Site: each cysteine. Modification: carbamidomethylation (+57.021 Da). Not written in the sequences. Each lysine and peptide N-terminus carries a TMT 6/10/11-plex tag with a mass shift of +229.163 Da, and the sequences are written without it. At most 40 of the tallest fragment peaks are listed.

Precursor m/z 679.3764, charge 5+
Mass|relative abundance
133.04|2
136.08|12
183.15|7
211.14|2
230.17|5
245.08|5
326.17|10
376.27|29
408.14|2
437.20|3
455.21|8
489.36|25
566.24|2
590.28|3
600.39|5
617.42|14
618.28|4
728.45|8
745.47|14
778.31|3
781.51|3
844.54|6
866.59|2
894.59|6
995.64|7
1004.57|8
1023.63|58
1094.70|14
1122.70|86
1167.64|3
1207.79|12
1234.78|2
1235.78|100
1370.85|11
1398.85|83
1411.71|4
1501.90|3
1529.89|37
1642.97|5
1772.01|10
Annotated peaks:
m/z 376.27: y1 +K
m/z 489.36: y2 +L
m/z 617.42: y3 +Q
m/z 745.47: y4 +Q
m/z 844.54: y5 +V
m/z 1004.57: y6 +C
m/z 1167.64: y7 +Y
m/z 1411.71: y9 +DE
m/z 781.51: b3 +KHG
m/z 894.59: b4 +L
m/z 1023.63: b5 +E
m/z 1122.70: b6 +V
m/z 1235.78: b7 +I
m/z 1398.85: b8 +Y
m/z 1529.89: b9 +M
m/z 1642.97: b10 +I
m/z 1772.01: b11 +E
m/z 600.39: y3-17
m/z 728.45: y4-17
m/z 866.59: a4
m/z 995.64: a5
m/z 1094.70: a6
m/z 1207.79: a7
m/z 1370.85: a8
m/z 1501.90: a9
m/z 183.15: int(PI-28)
m/z 211.14: int(PI)
m/z 245.08: int(DE)
m/z 326.17: int(PID)
m/z 408.14: int(DEY)
m/z 455.21: int(EPID)
m/z 778.31: int(PIDEYC)
m/z 133.04: C(cam) immonium
m/z 136.08: Y immonium
m/z 230.17: intact tag
Best hit: KHGLEVIYMIEPIDEYCVQQLK
Probability correct: 0.99
Modifications: only the fixed ones
Theoretical neutral mass: 3391.8492 Da
Cleavages seen: 17 of 21
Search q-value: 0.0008
Protein's organism: Homo sapiens
Neutral mass: 3391.846 Da

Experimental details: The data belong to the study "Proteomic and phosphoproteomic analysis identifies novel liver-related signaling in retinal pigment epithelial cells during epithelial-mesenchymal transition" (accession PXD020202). The biological source of the sample is Homo sapiens. Experimental condition: strain: hiPSC-derived retinal pigment epithelium (from IMR-90 fibroblast iPSCs); material: cells. The sample was digested using trypsin. MS/MS acquired on Q Exactive. The peak lists were processed by MaxQuant, which moves fragments of known charge to their 1+ m/z.